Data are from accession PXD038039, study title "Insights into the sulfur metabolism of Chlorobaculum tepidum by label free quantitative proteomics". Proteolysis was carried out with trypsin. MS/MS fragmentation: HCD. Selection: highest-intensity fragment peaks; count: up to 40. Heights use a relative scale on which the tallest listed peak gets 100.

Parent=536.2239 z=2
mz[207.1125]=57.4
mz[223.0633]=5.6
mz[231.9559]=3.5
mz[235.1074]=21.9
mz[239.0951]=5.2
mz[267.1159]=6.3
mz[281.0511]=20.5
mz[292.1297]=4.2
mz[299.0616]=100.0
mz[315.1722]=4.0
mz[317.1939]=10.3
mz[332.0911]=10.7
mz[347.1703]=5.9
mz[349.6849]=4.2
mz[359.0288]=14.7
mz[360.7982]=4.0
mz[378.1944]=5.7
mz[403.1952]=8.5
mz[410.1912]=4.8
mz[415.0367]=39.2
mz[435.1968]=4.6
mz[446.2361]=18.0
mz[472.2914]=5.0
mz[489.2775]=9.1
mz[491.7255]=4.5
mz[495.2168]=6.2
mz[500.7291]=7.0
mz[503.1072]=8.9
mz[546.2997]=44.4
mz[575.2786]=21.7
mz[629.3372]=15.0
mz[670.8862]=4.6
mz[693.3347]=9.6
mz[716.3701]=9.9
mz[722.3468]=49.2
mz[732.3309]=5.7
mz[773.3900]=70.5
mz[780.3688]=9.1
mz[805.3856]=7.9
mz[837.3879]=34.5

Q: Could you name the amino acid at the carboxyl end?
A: Arginine [R].

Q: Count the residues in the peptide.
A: Residue count: 9.

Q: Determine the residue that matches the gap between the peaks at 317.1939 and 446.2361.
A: It works out to 129.0422, which fits glutamate (E) (residue mass 129.0426).

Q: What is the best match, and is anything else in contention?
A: DSM[Oxidation]FEEAAR
Certainty: secure

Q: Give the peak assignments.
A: 317.1939 = y3 | 332.0911 = b3-H2O | 403.1952 = y7-CH4SO^2+ | 435.1968 = y7^2+ | 446.2361 = y4 | 575.2786 = y5 | 722.3468 = y6 | 805.3856 = y7-CH4SO

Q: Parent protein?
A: DNA translocase FtsK (ftsK, Q8KBK0), residues 732 to 740.